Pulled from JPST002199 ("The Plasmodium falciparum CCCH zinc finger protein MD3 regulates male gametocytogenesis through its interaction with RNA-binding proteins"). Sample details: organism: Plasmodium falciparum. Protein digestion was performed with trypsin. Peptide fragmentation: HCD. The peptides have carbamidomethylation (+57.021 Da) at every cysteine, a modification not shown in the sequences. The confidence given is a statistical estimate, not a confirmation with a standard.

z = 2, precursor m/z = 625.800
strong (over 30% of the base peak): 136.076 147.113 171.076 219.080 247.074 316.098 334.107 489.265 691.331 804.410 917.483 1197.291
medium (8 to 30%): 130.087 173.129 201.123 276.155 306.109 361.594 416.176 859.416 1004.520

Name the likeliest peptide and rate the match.
DMSLISDNVEK
Match probability: 99%
Other candidates: n/a

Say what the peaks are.
y1-17: 130.087
y1: 147.113
SL-28 internal: 173.129
SL internal: 201.123
a2: 219.080
b2: 247.074
y2: 276.155
a3: 306.109
b3-18: 316.098
b3: 334.107
SDNV internal: 416.176
y4: 489.265
y6: 691.331
y7: 804.410
y8: 917.483
y9: 1004.520

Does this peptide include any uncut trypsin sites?
No missed cleavages.

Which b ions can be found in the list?
b2 and b3.

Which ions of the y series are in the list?
y1, y2, y4, y6, y7, y8 and y9.